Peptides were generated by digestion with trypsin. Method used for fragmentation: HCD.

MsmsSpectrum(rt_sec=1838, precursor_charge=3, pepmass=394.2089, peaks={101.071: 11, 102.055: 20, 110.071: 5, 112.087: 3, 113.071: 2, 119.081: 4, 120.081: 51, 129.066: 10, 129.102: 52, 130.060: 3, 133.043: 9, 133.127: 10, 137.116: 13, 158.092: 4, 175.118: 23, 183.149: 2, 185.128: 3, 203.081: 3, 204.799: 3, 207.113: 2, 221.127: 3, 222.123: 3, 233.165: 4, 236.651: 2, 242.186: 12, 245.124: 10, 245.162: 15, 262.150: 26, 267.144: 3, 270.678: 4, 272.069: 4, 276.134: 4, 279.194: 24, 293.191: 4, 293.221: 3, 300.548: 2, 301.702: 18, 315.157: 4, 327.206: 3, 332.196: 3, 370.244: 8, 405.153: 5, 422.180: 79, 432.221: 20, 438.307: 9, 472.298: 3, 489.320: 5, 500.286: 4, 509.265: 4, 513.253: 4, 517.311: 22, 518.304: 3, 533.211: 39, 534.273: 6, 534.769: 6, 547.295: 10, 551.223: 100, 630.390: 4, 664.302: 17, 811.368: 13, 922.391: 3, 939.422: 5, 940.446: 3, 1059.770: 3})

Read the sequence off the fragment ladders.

The precursor is at m/z 394.2089, its charge is 3+, and its neutral mass is 1179.605 Da.

y series, read from the C-terminus, starting from water plus a proton (19.018):
y1 175.118: +156.100 = R
y2 262.150: +87.032 = S
y3 422.180: +160.030 = C(+57.02)
y4 551.223: +129.043 = E
y5 664.302: +113.079 = L/I
y6 811.368: +147.066 = F
y7 939.422: +128.054 = Q
From the final y ion to the full peptide (MH+): 241.19 = possibly K + L/I

b series (read from the N-terminus; start 1.007, a proton):
b2 242.186: +241.179 = possibly K + L/I
b3 370.244: +128.058 = Q
b4 517.311: +147.067 = F
b5 630.390: +113.079 = L/I

Partial sequence: <gap 241.179>QFLEC(+57.02)SR. Leu and Ile weigh the same, so both are written L.

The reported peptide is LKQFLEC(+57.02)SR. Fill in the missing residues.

The gap of 241.179 is LK, calculated 241.179.
Calculated mass 1179.607 Da; observed 1179.605 Da.

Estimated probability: 0.99
Fragment ions: 101.07 is imm Q; 102.06 is imm E; 112.09 is imm R-NH3; 120.08 is imm F; 133.04 is imm C(cam); 158.09 is y1-NH3+; 175.12 is y1+; 203.08 is y3-NH3++; 242.19 is b2+; 245.12 is y2-NH3+; 262.15 is y2+; 276.13 is int QF; 370.24 is b3+; 405.15 is y3-NH3+; 422.18 is y3+; 500.29 is b4-NH3+; 517.31 is b4+; 533.21 is y4-H2O+; 551.22 is y4+; 630.39 is b5+; 664.30 is y5+; 811.37 is y6+; 939.42 is y7+